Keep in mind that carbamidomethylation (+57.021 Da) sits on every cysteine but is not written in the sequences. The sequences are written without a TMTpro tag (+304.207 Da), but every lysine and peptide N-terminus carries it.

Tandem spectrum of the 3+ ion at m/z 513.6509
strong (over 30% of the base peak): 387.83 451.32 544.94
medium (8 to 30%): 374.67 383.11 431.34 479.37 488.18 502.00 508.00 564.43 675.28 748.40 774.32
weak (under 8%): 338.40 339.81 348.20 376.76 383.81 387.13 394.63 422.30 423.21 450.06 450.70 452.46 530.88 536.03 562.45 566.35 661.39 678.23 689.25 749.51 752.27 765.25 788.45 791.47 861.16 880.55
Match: T(+27.99)QLVSNLK, 0.85
Modifications: formylation on T1
Molecular formula: C56[13C]14H121N13[15N]4O20
Share of listed intensity explained: 78%
Bonds covered: 6 of 7
Protein: Aspartate aminotransferase, mitochondrial (Got2, P05202)
Protein's organism: Mus musculus
Stretches of unproven order: T1-Q2
Fragment assignments: 374.67 y4-NH3++ or y4-H2O++, 383.11 y4++, 387.83 b4++, 431.34 b5++, 451.32 y1, 452.46 y1 iso1, 479.37 b6-H2O++, 488.18 b6++, 508.00 prec-H2O+++, 544.94 b7++, 562.45 b2, 564.43 y2, 661.39 y3-NH3, 675.28 b3, 748.40 y4-NH3, 749.51 y4-NH3 iso1, 774.32 b4

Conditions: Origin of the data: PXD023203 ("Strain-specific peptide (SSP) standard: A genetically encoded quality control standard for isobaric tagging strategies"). This sample is of Mus musculus origin. The peptides come from proteins digested with trypsin. Fragmentation by CID; spectra measured on Orbitrap Eclipse. The fragment scans are low resolution (about ±0.5 m/z).